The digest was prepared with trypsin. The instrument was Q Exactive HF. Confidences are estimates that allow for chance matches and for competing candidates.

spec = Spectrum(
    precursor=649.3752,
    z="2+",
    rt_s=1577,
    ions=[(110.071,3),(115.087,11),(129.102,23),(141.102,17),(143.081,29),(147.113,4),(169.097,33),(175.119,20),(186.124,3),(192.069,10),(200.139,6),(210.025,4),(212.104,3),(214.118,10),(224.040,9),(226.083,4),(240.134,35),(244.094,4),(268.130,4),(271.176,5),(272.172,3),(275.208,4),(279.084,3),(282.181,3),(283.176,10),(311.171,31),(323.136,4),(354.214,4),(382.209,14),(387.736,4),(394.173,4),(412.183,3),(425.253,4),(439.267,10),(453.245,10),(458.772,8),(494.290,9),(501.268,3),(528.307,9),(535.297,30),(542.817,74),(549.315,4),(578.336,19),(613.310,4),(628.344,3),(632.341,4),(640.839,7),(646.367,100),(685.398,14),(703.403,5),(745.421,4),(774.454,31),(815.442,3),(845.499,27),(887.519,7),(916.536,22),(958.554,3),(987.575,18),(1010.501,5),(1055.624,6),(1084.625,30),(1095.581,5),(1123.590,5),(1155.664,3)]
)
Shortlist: {"AAAPAAAKPGFLGR": "99%"}
Calculated monoisotopic mass: 1296.7303 Da; Cleavages seen: 9 of 13; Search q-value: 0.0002; Residues the ladder does not order: G10-G13
Assigned peaks:
115.09,a2
141.10,int(AP-CO)
143.08,b2
169.10,int(AP)
175.12,y1
186.12,a3
200.14,int(AK)
214.12,b3
240.13,int(AAP)
271.18,int(AAK)
283.18,a4
311.17,b4
354.21,a5
382.21,b5
387.74,y7++
425.25,a6
439.27,int(PAAAK)
453.25,b6
458.77,y9++
494.29,y10++
542.82,y11++
549.32,y5
578.34,y12++
646.37,y6
774.45,y7
845.50,y8
916.54,y9
987.58,y10
1084.63,y11
1155.66,y12